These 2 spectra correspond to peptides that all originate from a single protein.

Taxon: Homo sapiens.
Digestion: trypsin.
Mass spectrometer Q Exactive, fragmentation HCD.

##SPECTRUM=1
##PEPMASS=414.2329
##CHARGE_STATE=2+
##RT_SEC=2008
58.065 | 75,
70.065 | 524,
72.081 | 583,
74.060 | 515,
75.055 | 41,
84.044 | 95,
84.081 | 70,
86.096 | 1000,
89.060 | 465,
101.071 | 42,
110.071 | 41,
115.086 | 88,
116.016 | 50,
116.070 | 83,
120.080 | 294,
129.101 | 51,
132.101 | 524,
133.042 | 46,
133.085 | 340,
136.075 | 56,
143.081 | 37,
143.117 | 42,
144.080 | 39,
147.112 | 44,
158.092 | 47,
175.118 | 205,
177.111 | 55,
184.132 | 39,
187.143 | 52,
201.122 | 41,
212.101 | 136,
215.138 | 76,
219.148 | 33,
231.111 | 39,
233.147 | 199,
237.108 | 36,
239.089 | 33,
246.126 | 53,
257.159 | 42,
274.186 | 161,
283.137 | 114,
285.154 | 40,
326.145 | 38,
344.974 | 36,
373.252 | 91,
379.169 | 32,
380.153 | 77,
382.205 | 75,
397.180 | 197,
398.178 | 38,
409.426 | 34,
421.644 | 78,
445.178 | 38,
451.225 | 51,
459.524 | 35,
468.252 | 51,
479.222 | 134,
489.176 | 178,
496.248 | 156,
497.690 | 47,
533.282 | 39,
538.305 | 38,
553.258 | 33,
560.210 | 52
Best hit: NPNAVVTL
P(correct): 0.99
Ions assigned: imm(P) 70.07 | imm(V) 72.08 | imm(T) 74.06 | imm(L/I) 86.10 | y(1) 132.10 | internal VT 201.12 | b(2) 212.10 | y(2)-H2O 215.14 | y(2) 233.15 | internal PNA 283.14 | internal NAV 285.15 | b(3) 326.15 | b(4)-H2O 379.17 | b(4)-NH3 380.15 | internal PNAV 382.21 | b(4) 397.18 | a(5) 468.25 | b(5)-NH3 479.22 | b(5) 496.25

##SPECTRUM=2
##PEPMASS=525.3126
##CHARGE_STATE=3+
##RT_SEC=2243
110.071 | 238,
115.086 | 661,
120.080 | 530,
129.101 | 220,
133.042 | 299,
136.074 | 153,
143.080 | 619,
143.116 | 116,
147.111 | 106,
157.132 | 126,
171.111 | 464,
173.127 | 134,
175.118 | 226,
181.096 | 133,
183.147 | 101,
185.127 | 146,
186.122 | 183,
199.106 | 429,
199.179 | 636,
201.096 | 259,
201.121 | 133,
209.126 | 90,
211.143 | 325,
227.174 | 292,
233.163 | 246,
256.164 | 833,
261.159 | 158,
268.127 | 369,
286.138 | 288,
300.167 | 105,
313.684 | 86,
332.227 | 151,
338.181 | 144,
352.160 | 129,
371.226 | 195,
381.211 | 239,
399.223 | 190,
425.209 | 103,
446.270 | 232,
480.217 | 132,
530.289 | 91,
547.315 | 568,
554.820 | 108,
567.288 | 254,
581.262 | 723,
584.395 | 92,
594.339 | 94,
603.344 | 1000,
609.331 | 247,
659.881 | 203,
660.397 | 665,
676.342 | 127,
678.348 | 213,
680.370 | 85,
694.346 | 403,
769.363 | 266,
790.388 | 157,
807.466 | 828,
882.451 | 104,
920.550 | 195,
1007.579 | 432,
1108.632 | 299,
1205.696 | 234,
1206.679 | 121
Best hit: AAILPTSIFLTNK(cam)K
P(correct): 0.85
Competing matches: something unlisted (0.15)
Ions assigned: a(2) 115.09 | imm(F) 120.08 | y(1)-H2O 129.10 | b(2) 143.08 | y(1) 147.11 | internal AI-CO 157.13 | internal PT-CO 171.11 | internal SI-CO 173.13 | internal PT-H2O 181.10 | internal LP-CO 183.15 | internal AI 185.13 | internal PT 199.11 | internal IL-CO 199.18 | internal SI 201.12 | internal LP 211.14 | internal IL 227.17 | internal IF-CO 233.16 | b(3) 256.16 | internal IF 261.16 | internal PTS-H2O 268.13 | internal PTS 286.14 | internal NK(cam) 300.17 | y(2) 332.23 | internal LPTS 399.22 | y(3) 446.27 | y(4)-NH3 530.29 | y(4) 547.32 | y(9)²⁺ 554.82 | y(10)-H2O²⁺ 594.34 | y(10)²⁺ 603.34 | y(11)²⁺ 659.88 | y(5) 660.40 | y(6) 807.47 | y(7) 920.55 | y(8) 1007.58 | y(9) 1108.63

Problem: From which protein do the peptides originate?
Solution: Protein arginine N-methyltransferase 5 (PRMT5, O14744).

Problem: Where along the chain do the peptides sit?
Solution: AAILPTSIFLTNKK (228-241), NPNAVVTL (394-401).

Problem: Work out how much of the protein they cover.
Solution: In residues: 22 of 637, or 3%.